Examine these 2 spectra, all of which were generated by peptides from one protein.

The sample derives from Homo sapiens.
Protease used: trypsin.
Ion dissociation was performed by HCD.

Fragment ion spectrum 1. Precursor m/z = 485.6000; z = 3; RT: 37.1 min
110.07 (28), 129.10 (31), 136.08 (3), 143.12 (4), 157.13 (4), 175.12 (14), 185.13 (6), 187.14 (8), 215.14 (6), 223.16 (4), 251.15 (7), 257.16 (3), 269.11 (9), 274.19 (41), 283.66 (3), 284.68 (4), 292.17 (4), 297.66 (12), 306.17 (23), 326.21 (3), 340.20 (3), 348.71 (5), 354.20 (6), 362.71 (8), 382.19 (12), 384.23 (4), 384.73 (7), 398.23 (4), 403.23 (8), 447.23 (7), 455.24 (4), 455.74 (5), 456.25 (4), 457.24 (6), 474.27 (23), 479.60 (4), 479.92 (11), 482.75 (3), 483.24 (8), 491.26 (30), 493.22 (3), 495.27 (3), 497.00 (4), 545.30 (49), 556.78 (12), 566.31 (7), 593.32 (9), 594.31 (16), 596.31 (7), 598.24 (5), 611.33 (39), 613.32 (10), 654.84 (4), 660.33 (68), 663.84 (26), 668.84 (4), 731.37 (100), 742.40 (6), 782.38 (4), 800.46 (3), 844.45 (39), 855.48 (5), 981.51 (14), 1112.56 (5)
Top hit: KTLMHLADAAEVR
Estimated probability: 90%
What each peak is:
Imm-H 110.07
internal-LA-CO 157.13
y1 175.12
internal-LA 185.13
internal-TL-CO 187.14
internal-TL 215.14
internal-HL-CO 223.16
internal-HL 251.15
y2-NH3 257.16
internal-MH 269.11
y2 274.19
b5-NH3 2+ 297.66
b5 2+ 306.17
b3-NH3 326.21
b6-NH3 2+ 354.20
b6 2+ 362.71
internal-LMH 382.19
b7 2+ 398.23
y3 403.23
b8-NH3 2+ 447.23
b8 2+ 455.74
y4-H2O 456.25
b4-NH3 457.24
b4 474.27
parent-H2O 3+ 479.60
parent-NH3 3+ 479.92
b9-NH3 2+ 482.75
internal-TLMH 483.24
b9 2+ 491.26
internal-LMHL 495.27
y5 545.30
y10 2+ 556.78
b5-H2O 593.32
b5-NH3 594.31
b5 611.33
y11 2+ 613.32
y12-H2O 2+ 654.84
y6 660.33
y12 2+ 663.84
y7 731.37
y8 844.45
b9 981.51
y10 1112.56

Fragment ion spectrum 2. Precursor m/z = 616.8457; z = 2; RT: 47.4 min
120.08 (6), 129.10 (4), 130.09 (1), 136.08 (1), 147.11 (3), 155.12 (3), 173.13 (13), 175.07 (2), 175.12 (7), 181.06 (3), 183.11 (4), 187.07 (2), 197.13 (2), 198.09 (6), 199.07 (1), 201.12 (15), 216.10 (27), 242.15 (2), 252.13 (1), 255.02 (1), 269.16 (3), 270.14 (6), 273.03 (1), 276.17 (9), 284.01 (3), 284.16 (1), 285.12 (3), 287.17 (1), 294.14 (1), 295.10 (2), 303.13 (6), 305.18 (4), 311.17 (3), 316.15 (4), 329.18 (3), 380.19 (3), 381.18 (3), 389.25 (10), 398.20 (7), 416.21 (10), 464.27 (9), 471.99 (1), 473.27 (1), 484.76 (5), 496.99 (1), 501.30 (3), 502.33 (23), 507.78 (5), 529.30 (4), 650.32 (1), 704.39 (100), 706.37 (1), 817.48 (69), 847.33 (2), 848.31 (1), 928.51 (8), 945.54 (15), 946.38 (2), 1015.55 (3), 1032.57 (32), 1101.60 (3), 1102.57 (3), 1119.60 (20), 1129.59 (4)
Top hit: LSSQISDLLTR
Estimated probability: 99%
What each peak is:
a2 173.13
internal-SS 175.07
y1 175.12
b2-H2O 183.11
internal-SQ-H2O 198.09
b2 201.12
internal-SQ 216.10
internal-QI 242.15
b3-H2O 270.14
y2 276.17
internal-SSQ-H2O 285.12
internal-SSQ 303.13
internal-SQI-H2O 311.17
internal-ISD 316.15
internal-SQI 329.18
y3 389.25
b4-H2O 398.20
b4 416.21
y8-H2O 2+ 464.27
y8 2+ 473.27
a5 501.30
y4 502.33
y9-H2O 2+ 507.78
b5 529.30
y6 704.39
y7 817.48
y8-NH3 928.51
y8 945.54
y9 1032.57
y10-H2O 1101.60
y10-NH3 1102.57
y10 1119.60

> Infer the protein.
Protein lin-54 homolog (LIN54, Q6MZP7).

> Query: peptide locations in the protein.
KTLMHLADAAEVR (639-651), LSSQISDLLTR (662-672).

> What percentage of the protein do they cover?
3% coverage, from 24 of 749 residues.